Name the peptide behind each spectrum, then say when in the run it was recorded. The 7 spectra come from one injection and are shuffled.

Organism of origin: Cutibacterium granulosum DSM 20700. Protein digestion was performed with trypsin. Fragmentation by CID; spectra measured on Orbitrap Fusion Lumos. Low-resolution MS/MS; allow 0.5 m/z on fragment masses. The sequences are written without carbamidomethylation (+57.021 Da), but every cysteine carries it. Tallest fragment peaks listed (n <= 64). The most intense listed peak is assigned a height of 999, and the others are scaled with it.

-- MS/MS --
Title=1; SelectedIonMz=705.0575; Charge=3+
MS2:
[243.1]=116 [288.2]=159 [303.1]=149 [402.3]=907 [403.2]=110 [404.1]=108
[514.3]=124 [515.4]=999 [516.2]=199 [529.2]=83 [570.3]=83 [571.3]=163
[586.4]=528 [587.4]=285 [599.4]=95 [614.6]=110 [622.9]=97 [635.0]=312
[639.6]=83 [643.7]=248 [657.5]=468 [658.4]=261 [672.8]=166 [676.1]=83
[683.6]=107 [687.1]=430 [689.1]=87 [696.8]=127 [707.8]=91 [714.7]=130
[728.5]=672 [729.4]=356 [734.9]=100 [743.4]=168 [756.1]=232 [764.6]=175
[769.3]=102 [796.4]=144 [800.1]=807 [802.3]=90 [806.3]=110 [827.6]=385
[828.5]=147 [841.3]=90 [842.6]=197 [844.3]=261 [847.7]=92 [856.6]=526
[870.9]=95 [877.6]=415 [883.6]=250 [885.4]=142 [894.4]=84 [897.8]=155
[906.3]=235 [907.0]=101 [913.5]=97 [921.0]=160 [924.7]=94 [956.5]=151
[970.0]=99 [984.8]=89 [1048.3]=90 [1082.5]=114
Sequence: RVICALSGGVDSAVAAALVQR [near certain, 99%]
Ion assignments: 303.1 y2 +QR, 402.3 y3 +V, 515.4 y4 +L, 586.4 y5 +A, 657.5 y6 +A, 728.5 y7 +A, 827.6 y8 +V, 764.6 b16^2, 800.1 b17^2 +A, 856.6 b18^2 +L, 906.3 b19^2 +V, 599.4 b12-H2O^2, 635.0 b13-H2O^2, 970.0 b20^2 or y20-H2O^2, 403.2 y3 iso1, 516.2 y4 iso1, 658.4 y6 iso1, 729.4 y7 iso1, 828.5 y8 iso1
RT (min): 59.0

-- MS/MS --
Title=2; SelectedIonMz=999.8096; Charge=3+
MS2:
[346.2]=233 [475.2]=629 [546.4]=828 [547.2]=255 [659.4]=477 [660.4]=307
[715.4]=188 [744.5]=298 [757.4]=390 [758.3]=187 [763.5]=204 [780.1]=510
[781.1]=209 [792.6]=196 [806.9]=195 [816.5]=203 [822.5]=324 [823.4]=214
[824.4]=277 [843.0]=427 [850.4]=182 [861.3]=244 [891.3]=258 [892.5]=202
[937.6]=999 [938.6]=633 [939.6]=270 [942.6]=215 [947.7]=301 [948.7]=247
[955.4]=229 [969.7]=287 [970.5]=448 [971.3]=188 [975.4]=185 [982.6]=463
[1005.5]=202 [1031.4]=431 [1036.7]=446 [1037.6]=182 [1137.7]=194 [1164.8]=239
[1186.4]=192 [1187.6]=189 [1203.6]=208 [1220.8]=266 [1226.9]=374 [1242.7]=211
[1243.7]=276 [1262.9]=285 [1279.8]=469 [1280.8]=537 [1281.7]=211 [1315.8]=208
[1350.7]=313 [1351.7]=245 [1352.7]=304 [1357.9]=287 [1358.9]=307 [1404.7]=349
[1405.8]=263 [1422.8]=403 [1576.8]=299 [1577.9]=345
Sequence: VCSQDATELSEALTAAADQVDYLAEQAK [near certain, 99%]
Ion assignments: 346.2 y3 +QAK, 546.4 y5 +AE, 659.4 y6 +L, 822.5 y7 +Y, 937.6 y8 +D, 1036.7 y9 +V, 1164.8 y10 +Q, 1279.8 y11 +D, 1350.7 y12 +A, 891.3 b8, 1404.7 b13, 824.4 b16^2 +TAA, 1031.4 b20^2, 1226.9 b23^2 +DYL, 1203.6 b11-NH3, 780.1 b15-H2O^2, 475.2 b4 or y4, 744.5 b14-H2O^2 or b7-H2O, 1576.8 b15 or y15-NH3, 547.2 y5 iso1, 823.4 y7 iso1, 938.6 y8 iso1, 1037.6 y9 iso1, 1351.7 y12 iso1, 1405.8 b13 iso1
RT (min): 79.3

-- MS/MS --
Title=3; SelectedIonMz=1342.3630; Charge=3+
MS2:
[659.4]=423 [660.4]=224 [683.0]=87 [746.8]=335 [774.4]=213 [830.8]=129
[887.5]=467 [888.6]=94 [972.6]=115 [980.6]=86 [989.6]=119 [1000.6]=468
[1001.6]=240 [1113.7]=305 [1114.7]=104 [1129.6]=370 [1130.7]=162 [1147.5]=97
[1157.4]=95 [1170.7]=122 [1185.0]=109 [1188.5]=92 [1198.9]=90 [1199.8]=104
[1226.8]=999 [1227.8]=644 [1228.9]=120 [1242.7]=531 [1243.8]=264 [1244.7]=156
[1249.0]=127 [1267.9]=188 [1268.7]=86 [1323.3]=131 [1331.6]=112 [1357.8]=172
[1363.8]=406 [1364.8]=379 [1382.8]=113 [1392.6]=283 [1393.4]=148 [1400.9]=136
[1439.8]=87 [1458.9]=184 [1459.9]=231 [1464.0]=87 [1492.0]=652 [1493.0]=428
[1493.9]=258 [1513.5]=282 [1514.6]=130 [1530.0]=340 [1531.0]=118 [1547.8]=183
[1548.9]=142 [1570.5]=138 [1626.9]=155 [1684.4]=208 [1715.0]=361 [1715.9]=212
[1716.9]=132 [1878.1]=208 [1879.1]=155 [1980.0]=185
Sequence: RFALPNSTILIHQPAMGQATYGQATDIEILDNEIQR [near certain, 99%]
Ion assignments: 659.4 y5, 774.4 y6 +D, 1129.6 y9 +EIL, 1242.7 y10 +I, 1357.8 y11 +D, 1458.9 y12 +T, 1530.0 y13 +A, 1715.0 y15 +GQ, 1878.1 y16 +Y, 1267.9 y23^2, 1331.6 y24^2 +Q, 1113.7 b10, 1226.8 b11 +I, 1363.8 b12 +H, 1492.0 b13 +Q, 746.8 b13^2, 830.8 b15^2 +PA, 1185.0 b22^2, 1249.0 b23^2 +Q, 1392.6 b26^2 +ATD, 1684.4 b31^2, 1439.8 b27-H2O^2, 972.6 a9, 887.5 y7 or b8, 1000.6 y8 or b9, 1513.5 y27^2 or b28^2, 660.4 y5 iso1, 1114.7 b10 iso1, 1130.7 y9 iso1, 1227.8 b11 iso1, 1243.8 y10 iso1, 1364.8 b12 iso1, 1493.0 b13 iso1, 1531.0 y13 iso1, 1715.9 y15 iso1, 1879.1 y16 iso1
RT (min): 67.1

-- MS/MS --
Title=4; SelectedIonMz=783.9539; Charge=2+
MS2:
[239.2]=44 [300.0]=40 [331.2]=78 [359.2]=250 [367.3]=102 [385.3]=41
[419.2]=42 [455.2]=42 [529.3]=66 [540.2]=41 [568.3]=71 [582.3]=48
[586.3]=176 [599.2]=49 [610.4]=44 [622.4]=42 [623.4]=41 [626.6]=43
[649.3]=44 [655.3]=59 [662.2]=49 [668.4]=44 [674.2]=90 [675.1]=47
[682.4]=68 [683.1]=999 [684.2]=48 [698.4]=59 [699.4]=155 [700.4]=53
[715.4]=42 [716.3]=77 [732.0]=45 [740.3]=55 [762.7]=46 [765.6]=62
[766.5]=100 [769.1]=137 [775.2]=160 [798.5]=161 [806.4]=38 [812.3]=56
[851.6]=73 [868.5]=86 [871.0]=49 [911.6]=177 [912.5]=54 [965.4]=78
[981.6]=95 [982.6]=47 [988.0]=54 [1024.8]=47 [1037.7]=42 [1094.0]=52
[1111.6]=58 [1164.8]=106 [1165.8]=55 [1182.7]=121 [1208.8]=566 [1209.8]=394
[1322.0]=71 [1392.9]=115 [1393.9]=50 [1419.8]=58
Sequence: SDRPSILVLGSGPIR [near certain, 99%]
Ion assignments: 385.3 y3 +PIR, 529.3 y5 +SG, 586.3 y6 +G, 699.4 y7 +L, 798.5 y8 +V, 911.6 y9 +L, 1024.8 y10 +I, 1111.6 y11 +S, 1208.8 y12 +P, 683.1 y13^2 +R, 359.2 b3 +SDR, 868.5 b8, 981.6 b9 +L, 1182.7 b12 +GSG, 1392.9 b14 +PI, 367.3 y3-H2O, 568.3 y6-H2O, 682.4 y7-NH3, 674.2 y13-H2O^2, 331.2 a3, 775.2 p-H2O^2, 700.4 y7 iso1, 912.5 y9 iso1, 982.6 b9 iso1, 1209.8 y12 iso1, 1393.9 b14 iso1
RT (min): 48.2

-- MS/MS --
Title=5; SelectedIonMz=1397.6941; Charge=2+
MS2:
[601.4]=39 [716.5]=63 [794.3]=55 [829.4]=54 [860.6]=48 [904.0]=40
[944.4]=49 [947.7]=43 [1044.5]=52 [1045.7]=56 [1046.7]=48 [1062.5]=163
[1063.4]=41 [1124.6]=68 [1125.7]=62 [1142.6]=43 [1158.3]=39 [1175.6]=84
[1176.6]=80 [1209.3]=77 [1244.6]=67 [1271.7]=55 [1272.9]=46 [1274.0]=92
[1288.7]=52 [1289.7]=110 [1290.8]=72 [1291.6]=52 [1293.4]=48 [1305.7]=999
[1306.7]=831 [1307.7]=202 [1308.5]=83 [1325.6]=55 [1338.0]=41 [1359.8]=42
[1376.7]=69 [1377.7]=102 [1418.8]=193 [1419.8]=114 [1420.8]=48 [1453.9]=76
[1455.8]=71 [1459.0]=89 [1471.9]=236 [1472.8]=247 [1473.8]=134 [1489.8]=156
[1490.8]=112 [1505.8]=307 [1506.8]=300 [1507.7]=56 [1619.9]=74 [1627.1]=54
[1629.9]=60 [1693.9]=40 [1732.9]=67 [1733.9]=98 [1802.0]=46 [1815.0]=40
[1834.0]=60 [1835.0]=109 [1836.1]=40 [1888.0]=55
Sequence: FTVGINDDVTNLSLPYTDLDIEDPK [near certain, 99%]
Ion assignments: 601.4 y5, 716.5 y6 +D, 829.4 y7 +L, 1305.7 y11, 1418.8 y12 +L, 1505.8 y13 +S, 1274.0 y23^2, 1062.5 b10, 1176.6 b11 +N, 1289.7 b12 +L, 1376.7 b13 +S, 1489.8 b14 +L, 1288.7 y11-NH3, 1044.5 b10-H2O, 1271.7 b12-H2O, 1359.8 b13-NH3, 1471.9 b14-H2O, 1472.8 b14-NH3, 1063.4 b10 iso1, 1272.9 b12-H2O iso1, 1290.8 b12 iso1, 1306.7 y11 iso1, 1419.8 y12 iso1, 1473.8 b14-NH3 iso1, 1490.8 b14 iso1, 1506.8 y13 iso1
RT (min): 75.6

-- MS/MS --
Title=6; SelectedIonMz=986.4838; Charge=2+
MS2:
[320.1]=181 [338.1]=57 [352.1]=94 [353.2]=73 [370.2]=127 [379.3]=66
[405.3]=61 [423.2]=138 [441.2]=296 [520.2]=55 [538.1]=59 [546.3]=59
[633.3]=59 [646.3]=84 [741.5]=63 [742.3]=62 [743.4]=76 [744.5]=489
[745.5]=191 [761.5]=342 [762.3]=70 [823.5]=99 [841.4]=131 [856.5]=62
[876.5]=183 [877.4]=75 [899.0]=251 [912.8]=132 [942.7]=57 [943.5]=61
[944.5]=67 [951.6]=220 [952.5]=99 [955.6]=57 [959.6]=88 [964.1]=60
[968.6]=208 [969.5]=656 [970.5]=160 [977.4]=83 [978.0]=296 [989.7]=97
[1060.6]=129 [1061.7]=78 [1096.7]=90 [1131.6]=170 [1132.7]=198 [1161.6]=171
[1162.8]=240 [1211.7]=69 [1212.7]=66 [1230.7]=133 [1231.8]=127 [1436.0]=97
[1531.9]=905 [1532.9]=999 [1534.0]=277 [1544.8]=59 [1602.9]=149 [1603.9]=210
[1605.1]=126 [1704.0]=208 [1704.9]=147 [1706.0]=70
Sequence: MHTAPGFVAALDQSGGSTPK [near certain, 99%]
Ion assignments: 546.3 y6, 633.3 y7 +S, 761.5 y8 +Q, 876.5 y9 +D, 989.7 y10 +L, 1060.6 y11 +A, 1131.6 y12 +A, 1230.7 y13 +V, 1531.9 y16 +PGF, 1602.9 y17 +A, 1704.0 y18 +T, 370.2 b3 +MHT, 441.2 b4 +A, 841.4 b8, 1096.7 b11 +AAL, 1211.7 b12 +D, 743.4 y8-H2O, 744.5 y8-NH3, 352.1 b3-H2O, 423.2 b4-H2O, 520.2 b5-H2O, 823.5 b8-H2O, 955.6 a10, 977.4 p-H2O^2, 745.5 y8-NH3 iso1, 762.3 y8 iso1, 877.4 y9 iso1, 1061.7 y11 iso1, 1231.8 y13 iso1, 1532.9 y16 iso1, 1704.9 y18 iso1
RT (min): 40.2

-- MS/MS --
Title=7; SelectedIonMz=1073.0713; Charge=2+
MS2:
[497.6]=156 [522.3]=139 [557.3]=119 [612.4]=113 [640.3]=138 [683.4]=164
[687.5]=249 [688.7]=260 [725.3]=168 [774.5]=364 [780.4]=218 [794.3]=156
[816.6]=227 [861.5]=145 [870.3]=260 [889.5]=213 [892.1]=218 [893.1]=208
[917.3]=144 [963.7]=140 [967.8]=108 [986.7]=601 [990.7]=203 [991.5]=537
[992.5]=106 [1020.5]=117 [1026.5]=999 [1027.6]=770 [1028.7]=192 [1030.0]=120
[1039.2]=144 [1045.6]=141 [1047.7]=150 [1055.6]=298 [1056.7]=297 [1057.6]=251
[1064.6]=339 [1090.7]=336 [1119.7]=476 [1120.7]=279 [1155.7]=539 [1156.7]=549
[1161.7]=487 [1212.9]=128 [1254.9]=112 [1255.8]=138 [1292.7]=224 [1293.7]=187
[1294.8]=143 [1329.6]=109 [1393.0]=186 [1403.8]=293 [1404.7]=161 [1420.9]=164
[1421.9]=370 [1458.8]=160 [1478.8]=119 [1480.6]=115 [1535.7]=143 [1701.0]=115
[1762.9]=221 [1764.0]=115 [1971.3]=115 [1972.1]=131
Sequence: VALVNLDQHEPIELQVGDR [near certain, 99%]
Ion assignments: 687.5 y6, 816.6 y7 +E, 1026.5 y9 +PI, 1155.7 y10 +E, 1292.7 y11 +H, 1420.9 y12 +Q, 1762.9 y15 +NLD, 990.7 b9, 1119.7 b10 +E, 1458.8 b13 +PIE, 557.3 y5-NH3, 1403.8 y12-NH3, 1027.6 y9 iso1, 1120.7 b10 iso1, 1293.7 y11 iso1, 1404.7 y12-NH3 iso1, 1764.0 y15 iso1
RT (min): 56.5